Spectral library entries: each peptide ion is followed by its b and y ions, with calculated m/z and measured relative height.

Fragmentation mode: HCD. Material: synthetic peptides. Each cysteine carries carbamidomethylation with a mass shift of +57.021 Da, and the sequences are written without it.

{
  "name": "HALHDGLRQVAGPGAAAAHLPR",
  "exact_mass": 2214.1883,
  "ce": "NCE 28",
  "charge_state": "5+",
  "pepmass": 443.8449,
  "productMz": [175.1190, 209.1033, 230.1268, 261.6610, 272.1717, 287.6403, 297.1795, 300.8315, 316.1510, 320.8506, 322.1874, 332.6981, 339.8578, 343.5177, 368.2166, 376.5405, 385.2558, 400.2195, 403.7352, 419.2267, 432.2459, 450.7436, 459.2463, 470.5847, 480.7723, 494.2638, 509.2831, 514.7728, 517.9428, 522.3147, 544.8016, 547.9814, 564.3071, 565.3009, 574.2732, 586.3237, 593.3518, 599.8256, 628.3364, 664.3889, 705.3735, 735.4260, 736.4156, 740.8920, 776.4106, 806.4631, 811.9291, 863.4846],
  "rel": [1367, 2666, 3184, 5083, 4541, 2159, 1918, 377, 775, 8257, 1973, 1775, 1037, 3176, 2435, 3535, 5137, 4407, 1572, 2610, 6948, 896, 703, 4192, 5552, 2338, 5283, 4563, 1057, 5405, 1781, 2222, 5312, 1377, 615, 2759, 3728, 2998, 10000, 3110, 4106, 2030, 629, 2600, 1820, 416, 468, 1242],
  "annotation": ["y1", "b2", "b4^2", "y4^2", "y2", "b5^2", "y5^2", "b8^3", "b6^2", "y10^3", "b3", "y6^2", "y11^3", "b9^3", "y7^2", "b10^3", "y3", "b11^3", "y8^2", "b12^3", "y9^2", "b8^2", "b4", "b14^3", "y10^2", "b15^3", "y11^2", "b9^2", "b16^3", "y4", "y12^2", "y17^3", "b10^2", "b18^3", "b5", "y18^3", "y5", "b11^2", "b12^2", "y6", "b14^2", "y7", "y15^2", "b15^2", "b16^2", "y8", "b17^2", "y9"]
}

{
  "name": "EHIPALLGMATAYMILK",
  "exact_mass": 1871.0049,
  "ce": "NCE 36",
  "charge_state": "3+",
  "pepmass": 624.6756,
  "productMz": [147.1128, 260.1969, 267.1088, 373.2809, 380.1928, 504.3214, 548.2827, 603.3210, 661.3668, 667.3848, 738.4219, 831.4723, 839.4695, 910.5067, 962.5128, 1098.5686],
  "rel": [2676, 2109, 6143, 1490, 10000, 1443, 4468, 716, 6763, 3450, 3064, 4507, 4133, 3298, 437, 1326],
  "annotation": ["y1", "y2", "b2", "y3", "b3", "y4", "b5", "b12^2", "b6", "y5", "y6", "b8", "y7", "y8", "b9", "y10"]
}

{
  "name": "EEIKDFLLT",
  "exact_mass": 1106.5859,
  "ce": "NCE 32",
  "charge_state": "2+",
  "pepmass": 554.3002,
  "productMz": [120.0655, 233.1496, 259.0925, 372.1765, 381.6871, 438.2291, 500.2715, 615.2985, 736.4240, 762.3668, 849.5081, 875.4509, 978.5506, 988.5350],
  "rel": [10000, 4580, 2368, 579, 70, 206, 381, 1390, 816, 3020, 786, 6367, 54, 818],
  "annotation": ["y1", "y2", "b2", "b3", "b6^2", "b7^2", "b4", "b5", "y6", "b6", "y7", "b7", "y8", "b8"]
}

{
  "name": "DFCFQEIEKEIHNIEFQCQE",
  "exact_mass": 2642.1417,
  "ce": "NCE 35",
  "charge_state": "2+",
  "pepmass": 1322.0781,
  "productMz": [148.0604, 263.1026, 423.1333, 436.1497, 564.2083, 570.2017, 698.2603, 711.2767, 788.8586, 827.3029, 840.3193, 845.8801, 902.4222, 940.3869, 966.9435, 1040.4777, 1067.4463, 1069.4296, 1204.5051, 1317.5892, 1326.5671],
  "rel": [258, 1732, 8877, 10000, 2494, 1309, 1036, 1271, 688, 2317, 469, 1053, 347, 700, 651, 309, 228, 327, 831, 142, 467],
  "annotation": ["y1", "b2", "b3", "y3", "y4", "b4", "b5", "y5", "b12^2", "b6", "y6", "b13^2", "b14^2", "b7", "b15^2", "b16^2", "y8", "b8", "y9", "y10", "b10"]
}

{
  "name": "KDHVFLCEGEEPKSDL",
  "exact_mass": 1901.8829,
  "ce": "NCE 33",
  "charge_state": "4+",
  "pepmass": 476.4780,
  "productMz": [132.1019, 244.1292, 247.1288, 280.1579, 314.1661, 343.8323, 370.7081, 381.1881, 450.7234, 462.2558, 480.2565, 515.2448, 543.7555, 559.3086, 591.2700, 608.2768, 627.3250, 672.7981, 688.3512, 740.4090, 900.4396, 1086.5037],
  "rel": [5869, 558, 192, 2527, 701, 217, 2334, 1132, 3997, 2094, 2388, 1390, 2092, 10000, 294, 1096, 2344, 220, 653, 2234, 454, 475],
  "annotation": ["y1", "b2", "y2", "y5^2", "b5^2", "b8^3", "b6^2", "b3", "b7^2", "y4", "b4", "b8^2", "b9^2", "y5", "b15^3", "b10^2", "b5", "b11^2", "y6", "b6", "b7", "b9"]
}

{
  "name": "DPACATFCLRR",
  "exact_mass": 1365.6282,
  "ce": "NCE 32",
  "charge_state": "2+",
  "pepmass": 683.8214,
  "productMz": [175.1190, 213.0870, 284.1241, 444.1548, 462.2476, 515.1918, 542.2629, 577.7815, 616.2396, 626.3079, 852.4509, 923.4880, 1083.5187, 1192.5238],
  "rel": [616, 151, 189, 72, 68, 69, 153, 251, 47, 10000, 72, 85, 75, 91],
  "annotation": ["y1", "b2", "b3", "b4", "y7^2", "b5", "y8^2", "y9^2", "b6", "y10^2", "y6", "y7", "y8", "b10"]
}

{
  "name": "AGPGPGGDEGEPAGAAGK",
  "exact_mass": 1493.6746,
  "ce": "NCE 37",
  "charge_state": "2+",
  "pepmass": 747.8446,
  "productMz": [147.1128, 204.1343, 226.1186, 275.1714, 283.1401, 346.2085, 403.2299, 474.2671, 571.3198, 606.7782, 635.2889, 683.8153, 712.3260, 757.3839, 886.4265, 924.3694, 1001.4534, 1058.4749, 1115.4963, 1212.5491, 1269.5706],
  "rel": [1414, 3640, 2026, 3308, 1520, 883, 2415, 663, 10000, 4482, 1063, 3579, 670, 2158, 1545, 790, 913, 1569, 1726, 1796, 1323],
  "annotation": ["y1", "y2", "b3", "y3", "b4", "y4", "y5", "y6", "y7", "y14^2", "y15^2", "y16^2", "y17^2", "y9", "y10", "b11", "y11", "y12", "y13", "y14", "y15"]
}

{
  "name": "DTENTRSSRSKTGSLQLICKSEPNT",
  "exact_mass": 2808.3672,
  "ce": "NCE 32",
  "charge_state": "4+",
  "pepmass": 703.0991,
  "productMz": [120.0655, 217.0819, 234.1084, 331.1612, 359.1617, 540.9360, 583.6223, 588.3050, 621.3170, 631.8078, 659.0116, 675.3308, 682.3317, 710.8424, 712.3552, 754.3584, 784.0641, 784.0763, 810.9005, 827.0784, 835.3615, 859.4293, 874.9297, 897.4436, 898.7874, 931.4717, 948.4455, 988.0138, 1061.5295],
  "rel": [5962, 3655, 772, 5278, 861, 447, 4111, 543, 3062, 613, 766, 1768, 695, 601, 567, 1305, 977, 977, 5771, 3413, 5557, 1013, 10000, 2224, 809, 6538, 2837, 1975, 1080],
  "annotation": ["y1", "b2", "y2", "y3", "b6^2", "b15^3", "b16^3", "y16^3", "b17^3", "b11^2", "b18^3", "y6", "b12^2", "b13^2", "b19^3", "b14^2", "b21^3", "y21^3", "b15^2", "b22^3", "y7", "b23^3", "b16^2", "b24^3", "y24^3", "b17^2", "y8", "b18^2", "y9"]
}